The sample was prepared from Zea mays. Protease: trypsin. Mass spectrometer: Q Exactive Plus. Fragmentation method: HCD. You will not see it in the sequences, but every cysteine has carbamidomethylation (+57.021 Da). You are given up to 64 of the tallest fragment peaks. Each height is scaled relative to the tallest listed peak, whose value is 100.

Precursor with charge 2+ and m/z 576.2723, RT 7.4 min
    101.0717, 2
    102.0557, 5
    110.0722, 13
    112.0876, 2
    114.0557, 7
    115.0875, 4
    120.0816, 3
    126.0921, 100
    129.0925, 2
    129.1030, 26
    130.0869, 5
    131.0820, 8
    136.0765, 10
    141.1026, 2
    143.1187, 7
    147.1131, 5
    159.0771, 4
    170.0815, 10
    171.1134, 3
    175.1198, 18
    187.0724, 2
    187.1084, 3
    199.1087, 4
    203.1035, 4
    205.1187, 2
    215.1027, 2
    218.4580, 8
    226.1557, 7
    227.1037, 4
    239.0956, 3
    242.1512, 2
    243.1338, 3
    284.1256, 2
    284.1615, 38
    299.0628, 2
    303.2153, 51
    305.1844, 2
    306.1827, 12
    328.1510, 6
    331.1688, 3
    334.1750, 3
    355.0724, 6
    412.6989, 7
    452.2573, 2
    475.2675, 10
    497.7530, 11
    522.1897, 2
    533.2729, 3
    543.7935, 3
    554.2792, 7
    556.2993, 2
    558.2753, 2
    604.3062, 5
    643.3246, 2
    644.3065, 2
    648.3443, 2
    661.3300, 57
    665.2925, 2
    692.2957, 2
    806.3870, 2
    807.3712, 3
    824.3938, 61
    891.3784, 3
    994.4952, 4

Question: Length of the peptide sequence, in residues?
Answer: It has 9 residues.

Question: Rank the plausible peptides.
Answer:
  (ac)-AK(mal)YGEGDKR [99%]

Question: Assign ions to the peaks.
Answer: imm. E (102.06); imm. R-17 (112.09); b1 (114.06); imm. Y (136.08); int. GE-28 (159.08); y1 (175.12); int. GE (187.07); y2 (303.22); b2 (328.15); y6^2 (331.17); y7^2 (412.70); y4 (475.27); y5 (604.31); y6-18 (643.32); y6-17 (644.31); y6 (661.33); y7-18 (806.39); y7-17 (807.37); y7 (824.39)

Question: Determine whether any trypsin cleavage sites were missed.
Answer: The peptide has 1, after K8.

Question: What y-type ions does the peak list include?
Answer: y1, y2, y4, y5, y6 and y7.